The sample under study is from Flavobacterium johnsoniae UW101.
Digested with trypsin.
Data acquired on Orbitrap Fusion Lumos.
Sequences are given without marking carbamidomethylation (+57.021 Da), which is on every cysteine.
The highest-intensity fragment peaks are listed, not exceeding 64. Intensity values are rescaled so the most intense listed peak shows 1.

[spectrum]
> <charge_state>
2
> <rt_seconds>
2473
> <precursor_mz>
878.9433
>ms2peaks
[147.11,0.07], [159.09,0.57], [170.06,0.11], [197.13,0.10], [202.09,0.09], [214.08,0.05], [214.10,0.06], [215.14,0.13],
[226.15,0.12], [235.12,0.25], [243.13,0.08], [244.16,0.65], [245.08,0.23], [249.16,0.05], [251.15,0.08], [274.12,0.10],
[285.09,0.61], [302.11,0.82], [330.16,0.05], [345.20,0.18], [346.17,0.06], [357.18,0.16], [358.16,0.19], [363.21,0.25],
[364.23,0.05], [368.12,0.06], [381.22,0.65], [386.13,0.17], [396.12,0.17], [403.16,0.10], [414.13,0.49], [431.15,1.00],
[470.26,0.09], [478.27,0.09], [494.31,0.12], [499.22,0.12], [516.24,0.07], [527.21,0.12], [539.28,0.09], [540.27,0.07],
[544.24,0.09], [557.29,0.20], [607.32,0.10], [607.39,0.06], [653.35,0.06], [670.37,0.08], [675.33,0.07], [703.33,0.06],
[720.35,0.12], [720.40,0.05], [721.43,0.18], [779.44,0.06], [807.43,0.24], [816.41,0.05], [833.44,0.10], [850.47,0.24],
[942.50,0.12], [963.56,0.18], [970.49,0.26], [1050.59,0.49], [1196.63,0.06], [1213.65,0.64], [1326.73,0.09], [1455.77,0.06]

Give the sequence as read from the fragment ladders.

The precursor appears at m/z 878.9433 with charge 2+; its neutral mass is 1755.872 Da.

Take water plus a proton (19.018) as the start and read the y series from the C-terminus:
y1 147.11: +128.09 = K
y2 244.16: +97.05 = P
y3 381.22: +137.06 = H
y4 494.31: +113.09 = L/I
y5 607.39: +113.08 = L/I
y6 721.43: +114.04 = N
y7 850.47: +129.04 = E
y8 963.56: +113.09 = L/I
y9 1050.59: +87.03 = S
y10 1213.65: +163.06 = Y
y11 1326.73: +113.08 = L/I
y12 1455.77: +129.04 = E
Remaining mass between the last y ion and MH+: 301.11 = a gap that could be D + W

b series, reading in from the N-terminus, initial value a proton (1.007):
b2 302.11: +301.10 = a gap that could be D + W
b3 431.15: +129.04 = E
b4 544.24: +113.09 = L/I

These steps get as far as <gap 301.10>ELYSLENLLHPK, leaving the gaps open. L stands for leucine or isoleucine, which have the same mass.

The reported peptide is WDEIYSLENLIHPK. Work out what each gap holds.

Gap 301.10 -> WD (301.106)
Total: 1755.883 Da calculated, 1755.872 Da from the precursor.

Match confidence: secure
Peak assignments: [(147.11, "y1"), (159.09, "imm W"), (215.14, "int EI-CO"), (226.15, "y2-H2O"), (235.12, "int HP"), (243.13, "int EI"), (244.16, "y2"), (245.08, "int DE"), (251.15, "int IH"), (274.12, "a2"), (302.11, "b2"), (330.16, "int SLE"), (357.18, "int LEN"), (358.16, "int DEI"), (363.21, "y3-H2O"), (364.23, "int LIH"), (381.22, "y3"), (403.16, "a3"), (431.15, "b3"), (470.26, "int LENL"), (478.27, "int NLIH"), (494.31, "y4"), (516.24, "a4"), (544.24, "b4"), (607.39, "y5"), (721.43, "y6"), (833.44, "y7-NH3"), (850.47, "y7"), (963.56, "y8"), (1050.59, "y9"), (1196.63, "y10-NH3"), (1213.65, "y10"), (1326.73, "y11"), (1455.77, "y12")]